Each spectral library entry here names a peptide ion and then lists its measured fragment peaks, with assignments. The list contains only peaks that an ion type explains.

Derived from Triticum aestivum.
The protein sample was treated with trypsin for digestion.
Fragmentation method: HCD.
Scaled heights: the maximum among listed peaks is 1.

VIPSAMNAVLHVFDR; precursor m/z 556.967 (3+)
110.072/0.621 = immonium H,
120.081/1.000 = immonium F,
175.119/0.649 = y(1),
185.165/0.881 = a(2),
213.161/0.290 = b(2),
256.131/0.312 = internal-PSA,
337.177/0.151 = y(5)^2,
536.286/0.398 = y(4),
572.254/0.569 = internal-PSAMNA,
673.336/0.636 = y(5),
786.427/0.632 = y(6),
885.497/0.228 = y(7),
956.526/0.199 = y(8),
1070.570/0.292 = y(9)
Est. probability: 0.99